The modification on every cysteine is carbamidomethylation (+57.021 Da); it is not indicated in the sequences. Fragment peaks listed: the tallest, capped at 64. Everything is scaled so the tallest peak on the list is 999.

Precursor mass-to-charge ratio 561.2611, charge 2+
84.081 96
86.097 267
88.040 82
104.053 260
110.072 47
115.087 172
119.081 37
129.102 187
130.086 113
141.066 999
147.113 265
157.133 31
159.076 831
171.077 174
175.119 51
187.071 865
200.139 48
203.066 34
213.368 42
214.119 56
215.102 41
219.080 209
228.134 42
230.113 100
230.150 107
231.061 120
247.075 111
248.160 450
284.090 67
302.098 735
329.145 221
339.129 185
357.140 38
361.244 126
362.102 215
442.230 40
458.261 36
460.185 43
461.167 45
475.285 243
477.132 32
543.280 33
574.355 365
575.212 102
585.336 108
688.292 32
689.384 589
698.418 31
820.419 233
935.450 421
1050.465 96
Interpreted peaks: 147.113 y1 +K, 248.160 y2 +T, 361.244 y3 +I, 475.285 y4 +N, 574.355 y5 +V, 689.384 y6 +D, 820.419 y7 +M, 935.450 y8 +D, 187.071 b2 +AD, 302.098 b3 +D, 129.102 y1-H2O, 130.086 y1-NH3, 230.150 y2-H2O, 458.261 y4-NH3, 284.090 b3-H2O, 159.076 a2, 200.139 NI-CO internal, 203.066 DD-CO internal, 214.119 VN internal, 215.102 DV internal, 219.080 DM-CO internal, 228.134 NI internal, 231.061 DD internal, 247.075 DM internal, 329.145 DVN internal, 362.102 DDM internal, 442.230 DVNI internal, 460.185 MDVN internal, 461.167 DMDV internal, 477.132 DDMD internal, 84.081 immonium K-NH3, 86.097 immonium L/I, 88.040 immonium D, 104.053 immonium M
Candidates, best first:
1. ADDMDVNITK | 0.99
Calculated mass: 1120.5070 Da | Cleavages seen: 8 of 9 | Measured neutral mass: 1120.508 Da | Order taken from the database: A1-D2

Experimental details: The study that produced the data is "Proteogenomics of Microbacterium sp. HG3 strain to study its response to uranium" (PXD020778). Taxonomy: Microbacterium sp. The study examines the proteome of Microbacterium sp. HG3 exposed to 10 µM uranyl nitrate compared with unexposed control cultures. Samples were taken 30 min, 4 h and 24 h after exposure, and spectra were searched against a protein database derived from the strain's complete genome. Sample conditions: strain: HG3. The digesting enzyme was trypsin. Note that the instrument was Q Exactive HF.